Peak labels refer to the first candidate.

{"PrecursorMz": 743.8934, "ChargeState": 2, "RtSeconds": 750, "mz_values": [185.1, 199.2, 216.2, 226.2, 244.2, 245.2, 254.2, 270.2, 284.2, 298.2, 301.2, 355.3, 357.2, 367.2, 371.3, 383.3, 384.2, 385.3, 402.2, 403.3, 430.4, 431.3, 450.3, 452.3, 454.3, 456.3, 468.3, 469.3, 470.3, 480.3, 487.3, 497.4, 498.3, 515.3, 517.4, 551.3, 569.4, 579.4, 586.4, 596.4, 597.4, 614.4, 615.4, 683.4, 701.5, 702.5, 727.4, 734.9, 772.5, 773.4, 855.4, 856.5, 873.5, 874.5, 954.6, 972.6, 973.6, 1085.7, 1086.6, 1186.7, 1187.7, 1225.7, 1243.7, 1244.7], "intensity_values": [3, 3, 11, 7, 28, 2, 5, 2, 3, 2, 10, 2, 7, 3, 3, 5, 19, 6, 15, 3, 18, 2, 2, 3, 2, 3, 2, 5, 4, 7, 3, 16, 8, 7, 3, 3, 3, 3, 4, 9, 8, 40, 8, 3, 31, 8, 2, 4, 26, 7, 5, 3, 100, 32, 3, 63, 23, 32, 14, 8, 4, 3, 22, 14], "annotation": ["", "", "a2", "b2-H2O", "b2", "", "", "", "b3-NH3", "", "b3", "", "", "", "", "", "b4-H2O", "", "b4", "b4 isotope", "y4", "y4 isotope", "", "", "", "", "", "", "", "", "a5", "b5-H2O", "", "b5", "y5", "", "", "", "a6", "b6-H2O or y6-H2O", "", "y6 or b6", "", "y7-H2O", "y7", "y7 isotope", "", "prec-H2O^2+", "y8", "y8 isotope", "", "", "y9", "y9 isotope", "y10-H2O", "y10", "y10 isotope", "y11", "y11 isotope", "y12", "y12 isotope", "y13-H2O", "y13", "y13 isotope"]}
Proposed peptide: NEGTLVTASPSPSVK
Estimated confidence: 99%
Lower-ranked matches: none found
Chemical formula: C63H107N17O24 | Monoisotopic mass: 1485.7675 Da | Precursor mass error: +3.2 ppm | Bonds covered: 9 of 14 | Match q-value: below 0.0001 | Protein: Aspartokinase (Nmar_1754, A9A2X3) | Location: 295-309 | Precursor neutral mass: 1485.772 Da | Stretches of unproven order: N1-E2, S9-P10, P12-K15

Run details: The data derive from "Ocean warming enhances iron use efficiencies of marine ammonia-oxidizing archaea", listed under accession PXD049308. The specimen is from Nitrosopumilus maritimus SCM1. Protease: trypsin. Mass spectrometer: Orbitrap Fusion. The fragment scans are low resolution (about ±0.5 m/z).